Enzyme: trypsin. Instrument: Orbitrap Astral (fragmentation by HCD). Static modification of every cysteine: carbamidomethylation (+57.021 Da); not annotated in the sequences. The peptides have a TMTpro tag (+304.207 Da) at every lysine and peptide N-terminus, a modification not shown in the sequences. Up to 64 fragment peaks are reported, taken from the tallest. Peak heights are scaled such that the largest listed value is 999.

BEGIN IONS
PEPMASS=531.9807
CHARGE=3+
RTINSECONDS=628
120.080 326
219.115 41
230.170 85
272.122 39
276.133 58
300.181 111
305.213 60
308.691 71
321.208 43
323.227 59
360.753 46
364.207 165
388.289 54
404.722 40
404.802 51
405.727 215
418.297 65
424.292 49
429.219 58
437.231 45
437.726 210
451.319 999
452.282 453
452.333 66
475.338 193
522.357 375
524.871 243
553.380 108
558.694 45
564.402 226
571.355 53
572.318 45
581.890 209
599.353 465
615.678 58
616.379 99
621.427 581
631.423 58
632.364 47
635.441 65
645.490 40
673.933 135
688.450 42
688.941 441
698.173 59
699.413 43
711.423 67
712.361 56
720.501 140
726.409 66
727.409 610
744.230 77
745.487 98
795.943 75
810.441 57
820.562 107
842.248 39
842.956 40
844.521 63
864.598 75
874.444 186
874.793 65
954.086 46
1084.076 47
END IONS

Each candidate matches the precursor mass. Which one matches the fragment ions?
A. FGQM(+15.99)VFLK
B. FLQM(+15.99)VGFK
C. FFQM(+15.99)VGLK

C; FFQM(+15.99)VGLK.

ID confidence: 0.99
Peak assignments:
y1 +K 451.319
y2 +L 564.402
y3 +G 621.427
y4 +V 720.501
y4++ 360.753
b1 +F 452.282
b2 +F 599.353
b3 +Q 727.409
b4 +M(+15.99) 874.444
b4-CH4SO 810.441
a1 424.292
a2 571.355
a3 699.413
FQ internal 276.133
immonium F 120.080
tag ion 305.213